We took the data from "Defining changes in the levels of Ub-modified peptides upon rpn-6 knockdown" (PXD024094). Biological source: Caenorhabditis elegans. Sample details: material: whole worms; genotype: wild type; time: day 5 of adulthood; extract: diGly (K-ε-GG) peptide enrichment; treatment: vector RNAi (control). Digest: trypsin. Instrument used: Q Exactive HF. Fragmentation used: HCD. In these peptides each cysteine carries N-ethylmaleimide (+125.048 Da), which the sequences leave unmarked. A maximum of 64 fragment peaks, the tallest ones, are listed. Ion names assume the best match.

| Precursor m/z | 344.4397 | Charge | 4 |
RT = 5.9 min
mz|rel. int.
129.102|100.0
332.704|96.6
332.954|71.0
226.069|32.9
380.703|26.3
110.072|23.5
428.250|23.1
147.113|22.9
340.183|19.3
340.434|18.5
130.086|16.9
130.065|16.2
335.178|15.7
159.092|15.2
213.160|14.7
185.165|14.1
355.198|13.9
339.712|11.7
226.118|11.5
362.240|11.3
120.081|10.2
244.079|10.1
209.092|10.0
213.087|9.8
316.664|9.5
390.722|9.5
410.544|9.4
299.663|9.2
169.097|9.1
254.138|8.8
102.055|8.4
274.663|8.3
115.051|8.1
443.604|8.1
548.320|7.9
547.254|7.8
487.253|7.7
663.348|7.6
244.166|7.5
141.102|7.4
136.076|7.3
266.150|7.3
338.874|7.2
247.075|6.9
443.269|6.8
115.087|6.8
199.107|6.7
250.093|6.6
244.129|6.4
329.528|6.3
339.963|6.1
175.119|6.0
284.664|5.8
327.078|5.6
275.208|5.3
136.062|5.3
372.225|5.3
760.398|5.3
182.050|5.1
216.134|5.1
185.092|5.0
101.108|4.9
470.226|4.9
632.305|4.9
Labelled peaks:
147.113  y1 +K
275.208  y2 +K
362.240  y3 +S
548.320  y4 +W
274.663  y4^2
663.348  y5 +D
760.398  y6 +P
380.703  y6^2
254.138  y6^3
335.178  y8^3 +DK
129.102  b2^2 +KK
372.225  b3 +D
487.253  b4 +D
244.129  b4^2
130.086  y1-NH3
266.150  y4-NH3^2
355.198  b3-NH3
470.226  b4-NH3
299.663  b5-NH3^2
101.108  a1
340.183  precursor-NH3^4
159.092  W immonium
340.434  precursor-NH3^4 M+1
Proposed sequence: KKDDKPDWSKK
Certainty: almost certain
Chemical formula: C61H99N17O19 | Explained intensity: 39% | Backbone bonds with an ion: 9 of 10 | Species: Caenorhabditis elegans | Measured neutral mass: 1373.730 Da | Stretches of unproven order: none